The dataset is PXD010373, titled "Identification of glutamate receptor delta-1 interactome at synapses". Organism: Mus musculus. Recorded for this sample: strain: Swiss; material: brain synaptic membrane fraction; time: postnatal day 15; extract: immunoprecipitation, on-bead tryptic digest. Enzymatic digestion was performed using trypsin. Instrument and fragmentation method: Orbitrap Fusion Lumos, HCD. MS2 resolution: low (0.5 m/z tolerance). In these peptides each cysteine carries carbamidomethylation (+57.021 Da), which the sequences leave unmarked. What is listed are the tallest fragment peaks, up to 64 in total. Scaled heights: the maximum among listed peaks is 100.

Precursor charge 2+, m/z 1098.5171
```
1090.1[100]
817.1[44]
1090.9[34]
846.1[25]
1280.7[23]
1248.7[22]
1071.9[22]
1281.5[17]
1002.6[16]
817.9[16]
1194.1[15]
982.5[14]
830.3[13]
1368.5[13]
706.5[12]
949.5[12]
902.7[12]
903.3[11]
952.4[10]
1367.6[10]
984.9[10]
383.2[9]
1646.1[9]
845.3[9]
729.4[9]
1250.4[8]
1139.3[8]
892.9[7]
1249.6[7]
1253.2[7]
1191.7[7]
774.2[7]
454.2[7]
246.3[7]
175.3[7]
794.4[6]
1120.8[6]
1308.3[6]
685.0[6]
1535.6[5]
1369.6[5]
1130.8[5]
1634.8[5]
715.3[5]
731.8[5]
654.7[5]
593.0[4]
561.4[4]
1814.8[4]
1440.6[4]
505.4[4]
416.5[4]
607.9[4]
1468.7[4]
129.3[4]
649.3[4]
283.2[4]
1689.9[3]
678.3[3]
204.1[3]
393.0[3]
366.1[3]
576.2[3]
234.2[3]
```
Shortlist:
  SAAYNGPPASPSHETGAFAHAR [99%]
Mass error: +2.4 ppm; Intensity explained: 28%; Bonds covered: 12 of 21; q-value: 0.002; Protein match: Serine/threonine-protein kinase MARK1 (Mark1, Q8VHJ5); Precursor neutral mass: 2195.020 Da; Residues whose order the peaks leave open: S1-Y4, P8-A9, P11-E14, G16-F18
Peak annotations: 175.3 = y1; 246.3 = y2; 383.2 = y3; 454.2 = y4; 729.4 = y7; 830.3 = y8; 1280.7 = y12; 1367.6 = y13; 1535.6 = y15; 817.1 = y16^2; 1689.9 = y17; 845.3 = y17^2; 902.7 = y18^2; 366.1 = y3-NH3; 1002.6 = b21-H2O^2; 1281.5 = y12 13C